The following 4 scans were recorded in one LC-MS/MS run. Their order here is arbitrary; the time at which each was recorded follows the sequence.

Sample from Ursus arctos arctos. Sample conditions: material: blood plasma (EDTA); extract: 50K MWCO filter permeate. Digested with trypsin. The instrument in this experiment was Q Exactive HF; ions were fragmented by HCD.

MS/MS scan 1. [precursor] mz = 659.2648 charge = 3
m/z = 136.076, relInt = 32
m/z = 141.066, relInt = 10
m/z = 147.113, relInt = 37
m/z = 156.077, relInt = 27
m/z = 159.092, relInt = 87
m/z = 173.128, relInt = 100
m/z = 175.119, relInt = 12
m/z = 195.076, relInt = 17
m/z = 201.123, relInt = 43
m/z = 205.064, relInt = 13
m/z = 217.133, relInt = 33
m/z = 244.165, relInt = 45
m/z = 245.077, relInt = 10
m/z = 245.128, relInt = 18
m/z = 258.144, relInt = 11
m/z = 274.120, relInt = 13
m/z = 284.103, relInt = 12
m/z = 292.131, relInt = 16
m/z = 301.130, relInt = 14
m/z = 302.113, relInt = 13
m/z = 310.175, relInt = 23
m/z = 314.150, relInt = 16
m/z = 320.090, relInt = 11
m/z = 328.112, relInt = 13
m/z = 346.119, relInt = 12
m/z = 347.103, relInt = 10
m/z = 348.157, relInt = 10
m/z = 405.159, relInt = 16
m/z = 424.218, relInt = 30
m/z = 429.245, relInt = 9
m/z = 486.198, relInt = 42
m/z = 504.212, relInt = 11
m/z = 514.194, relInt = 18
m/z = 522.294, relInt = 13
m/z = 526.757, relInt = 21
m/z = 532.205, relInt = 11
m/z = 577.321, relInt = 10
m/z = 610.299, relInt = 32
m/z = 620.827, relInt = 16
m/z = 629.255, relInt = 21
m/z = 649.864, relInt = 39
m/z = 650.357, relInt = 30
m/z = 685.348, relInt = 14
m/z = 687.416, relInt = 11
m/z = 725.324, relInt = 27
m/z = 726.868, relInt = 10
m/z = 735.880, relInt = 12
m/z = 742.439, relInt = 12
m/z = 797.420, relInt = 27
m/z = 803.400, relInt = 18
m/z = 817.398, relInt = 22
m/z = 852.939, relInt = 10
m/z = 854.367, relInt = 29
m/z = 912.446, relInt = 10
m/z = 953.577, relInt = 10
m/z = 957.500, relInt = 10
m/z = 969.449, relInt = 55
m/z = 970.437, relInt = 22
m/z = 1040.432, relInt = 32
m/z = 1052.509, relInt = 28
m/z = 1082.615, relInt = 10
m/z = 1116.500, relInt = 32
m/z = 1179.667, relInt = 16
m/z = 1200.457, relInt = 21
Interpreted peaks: {"immonium Y": 136.076, "y1": 147.113, "immonium W": 159.092, "y2": 310.175, "b3-H2O": 328.112, "b3": 346.119, "C[+57.0215]AD internal": 347.103, "PFC[+57.0215] internal": 405.159, "y3": 424.218, "b4-H2O": 514.194, "b4": 532.205, "y4": 610.299, "b5": 629.255, "y5": 725.324, "y6": 854.367, "y8": 1040.432, "y9": 1200.457}
Candidate: ETDWPFC[+57.0215]ADEDWNYK, 0.99
RT: 37.0 min

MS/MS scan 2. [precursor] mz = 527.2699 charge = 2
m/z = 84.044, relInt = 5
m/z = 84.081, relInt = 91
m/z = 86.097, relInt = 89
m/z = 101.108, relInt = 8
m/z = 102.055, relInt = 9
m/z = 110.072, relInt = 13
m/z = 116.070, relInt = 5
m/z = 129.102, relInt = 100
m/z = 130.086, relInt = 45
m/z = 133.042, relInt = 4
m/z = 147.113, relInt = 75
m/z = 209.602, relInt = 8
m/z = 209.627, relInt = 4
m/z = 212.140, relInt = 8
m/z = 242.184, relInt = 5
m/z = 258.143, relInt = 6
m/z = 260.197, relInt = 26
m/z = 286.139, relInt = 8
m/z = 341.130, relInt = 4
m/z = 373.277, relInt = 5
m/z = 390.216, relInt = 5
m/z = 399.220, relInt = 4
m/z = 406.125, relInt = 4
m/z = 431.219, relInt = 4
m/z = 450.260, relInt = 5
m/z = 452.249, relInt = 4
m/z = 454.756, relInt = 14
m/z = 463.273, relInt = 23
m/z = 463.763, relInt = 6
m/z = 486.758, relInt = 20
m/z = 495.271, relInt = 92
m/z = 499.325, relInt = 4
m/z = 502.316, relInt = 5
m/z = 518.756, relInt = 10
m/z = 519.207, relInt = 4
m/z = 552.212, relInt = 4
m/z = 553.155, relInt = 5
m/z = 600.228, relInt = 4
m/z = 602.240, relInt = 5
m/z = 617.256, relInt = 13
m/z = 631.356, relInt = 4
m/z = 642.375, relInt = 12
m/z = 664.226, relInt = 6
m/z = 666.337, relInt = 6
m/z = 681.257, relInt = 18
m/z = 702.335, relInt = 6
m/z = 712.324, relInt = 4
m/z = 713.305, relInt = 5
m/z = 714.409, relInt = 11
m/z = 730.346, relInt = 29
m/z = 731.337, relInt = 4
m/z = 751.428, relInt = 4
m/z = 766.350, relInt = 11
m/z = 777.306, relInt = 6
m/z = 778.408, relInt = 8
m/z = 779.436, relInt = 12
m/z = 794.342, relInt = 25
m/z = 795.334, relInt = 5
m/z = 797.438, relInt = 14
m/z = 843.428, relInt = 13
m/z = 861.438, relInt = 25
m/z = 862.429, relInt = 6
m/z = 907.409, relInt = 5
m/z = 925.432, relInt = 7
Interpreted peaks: {"immonium E-H2O": 84.044, "immonium K-NH3": 84.081, "immonium L/I": 86.097, "a1": 101.108, "immonium E": 102.055, "y1-H2O": 129.102, "y1-NH3": 130.086, "y1": 147.113, "b2-CH4SO": 212.140, "y2-H2O": 242.184, "y2": 260.197, "b5^2": 341.130, "y3": 373.277, "M[+15.9949]EE internal": 406.125, "precursor-CH4SO^2": 495.271, "y4": 502.316, "precursor-NH3^2": 518.756, "M[+15.9949]EEI internal": 519.207, "b4": 552.212, "b5-CH4SO": 617.256, "y5": 631.356, "b5-NH3": 664.226, "b5": 681.257, "b6-NH3": 777.306, "y6": 778.408, "b6": 794.342, "b7-CH4SO": 843.428, "y7-CH4SO": 861.438, "b7": 907.409, "y7": 925.432}
Candidate: KM[+15.9949]M[+15.9949]EEIIK, 0.99
RT: 18.1 min

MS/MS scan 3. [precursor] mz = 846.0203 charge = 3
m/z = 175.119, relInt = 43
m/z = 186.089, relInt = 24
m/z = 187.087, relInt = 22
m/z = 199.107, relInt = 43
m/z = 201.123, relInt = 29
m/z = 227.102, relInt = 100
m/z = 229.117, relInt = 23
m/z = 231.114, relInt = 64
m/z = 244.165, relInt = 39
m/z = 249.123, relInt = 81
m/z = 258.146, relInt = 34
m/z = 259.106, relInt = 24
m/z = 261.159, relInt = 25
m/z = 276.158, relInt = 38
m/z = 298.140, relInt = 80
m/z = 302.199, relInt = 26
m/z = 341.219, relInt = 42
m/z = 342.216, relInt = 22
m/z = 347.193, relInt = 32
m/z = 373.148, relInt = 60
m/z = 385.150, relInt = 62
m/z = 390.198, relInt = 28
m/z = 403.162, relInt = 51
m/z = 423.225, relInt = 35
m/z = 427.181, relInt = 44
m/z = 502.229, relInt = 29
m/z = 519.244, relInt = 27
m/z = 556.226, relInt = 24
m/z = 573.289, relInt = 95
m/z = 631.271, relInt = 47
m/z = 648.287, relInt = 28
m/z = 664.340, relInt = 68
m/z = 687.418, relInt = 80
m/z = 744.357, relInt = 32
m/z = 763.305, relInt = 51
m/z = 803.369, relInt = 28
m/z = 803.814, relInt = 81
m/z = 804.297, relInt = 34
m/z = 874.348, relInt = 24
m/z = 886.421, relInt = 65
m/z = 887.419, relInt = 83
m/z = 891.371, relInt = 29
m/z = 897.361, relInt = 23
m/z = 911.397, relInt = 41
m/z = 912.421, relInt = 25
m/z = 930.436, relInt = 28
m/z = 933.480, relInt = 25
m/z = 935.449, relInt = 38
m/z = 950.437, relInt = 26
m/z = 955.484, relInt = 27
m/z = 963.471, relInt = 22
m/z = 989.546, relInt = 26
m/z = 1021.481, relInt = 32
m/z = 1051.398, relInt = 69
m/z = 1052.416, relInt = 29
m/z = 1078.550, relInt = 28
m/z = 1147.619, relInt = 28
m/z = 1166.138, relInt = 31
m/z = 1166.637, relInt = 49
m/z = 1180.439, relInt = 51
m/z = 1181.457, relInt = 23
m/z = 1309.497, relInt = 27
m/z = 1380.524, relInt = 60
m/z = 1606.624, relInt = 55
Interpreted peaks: {"y3-NH3^2": 187.087, "y2-H2O": 258.146, "y2": 276.158, "PEA internal": 298.140, "y6-H2O^2": 373.148, "b3-H2O": 385.150, "y3": 390.198, "b3": 403.162, "PEAE internal": 427.181, "b4": 502.229, "y4": 519.244, "PEAEE internal": 556.226, "b5": 631.271, "y5": 648.287, "b6": 744.357, "y6": 763.305, "y13^2": 803.814, "y7-NH3": 874.348, "y7": 891.371, "b7-H2O": 912.421, "b7": 930.436, "y8": 1051.398, "y9": 1180.439, "y10": 1309.497, "y11": 1380.524, "y13": 1606.624}
Candidate: DTWVELWPEAEEC[+57.0215]QDEENEK, 0.99
RT: 38.8 min

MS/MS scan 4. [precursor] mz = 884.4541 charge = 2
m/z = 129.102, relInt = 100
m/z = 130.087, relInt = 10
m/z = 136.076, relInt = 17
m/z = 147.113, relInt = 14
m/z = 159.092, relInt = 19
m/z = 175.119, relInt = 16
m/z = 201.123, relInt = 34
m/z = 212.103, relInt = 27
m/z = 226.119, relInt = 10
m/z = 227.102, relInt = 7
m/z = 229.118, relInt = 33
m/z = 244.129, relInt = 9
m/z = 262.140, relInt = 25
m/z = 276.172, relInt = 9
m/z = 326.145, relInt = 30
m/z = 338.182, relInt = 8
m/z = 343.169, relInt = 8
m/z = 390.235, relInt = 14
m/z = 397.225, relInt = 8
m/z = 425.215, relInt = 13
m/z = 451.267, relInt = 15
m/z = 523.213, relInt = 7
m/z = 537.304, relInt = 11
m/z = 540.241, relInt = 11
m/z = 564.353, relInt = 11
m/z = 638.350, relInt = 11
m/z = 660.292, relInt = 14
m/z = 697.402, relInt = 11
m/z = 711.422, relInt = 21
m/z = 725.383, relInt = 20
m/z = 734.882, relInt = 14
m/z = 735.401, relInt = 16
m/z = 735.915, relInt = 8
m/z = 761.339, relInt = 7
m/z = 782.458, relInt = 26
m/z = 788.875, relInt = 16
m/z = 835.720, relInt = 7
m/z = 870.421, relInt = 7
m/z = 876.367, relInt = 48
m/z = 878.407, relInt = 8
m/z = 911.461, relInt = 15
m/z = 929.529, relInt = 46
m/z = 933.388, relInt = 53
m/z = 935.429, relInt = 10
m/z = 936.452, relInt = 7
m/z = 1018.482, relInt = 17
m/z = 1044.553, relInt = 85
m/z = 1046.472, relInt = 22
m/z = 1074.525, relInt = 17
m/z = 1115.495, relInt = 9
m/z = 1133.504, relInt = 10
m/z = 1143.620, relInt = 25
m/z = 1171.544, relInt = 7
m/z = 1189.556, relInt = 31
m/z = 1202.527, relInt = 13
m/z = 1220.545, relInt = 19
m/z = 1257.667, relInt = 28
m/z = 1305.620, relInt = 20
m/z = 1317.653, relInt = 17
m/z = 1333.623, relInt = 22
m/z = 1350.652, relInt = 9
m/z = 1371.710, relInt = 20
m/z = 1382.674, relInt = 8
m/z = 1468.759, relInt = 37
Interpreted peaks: {"immonium Y": 136.076, "y1": 175.119, "a2": 201.123, "b2": 229.118, "PNN internal": 326.145, "y2": 338.182, "PNNV internal": 425.215, "y3": 451.267, "FILY internal": 537.304, "PNNVD internal": 540.241, "y4": 564.353, "y5": 711.422, "y12^2": 734.882, "y6": 782.458, "y7": 929.529, "y8": 1044.553, "y9": 1143.620, "y10": 1257.667, "b12": 1317.653, "y11": 1371.710, "y12": 1468.759}
Candidate: DLAPNNVDFAFILYR, 0.99
RT: 42.9 min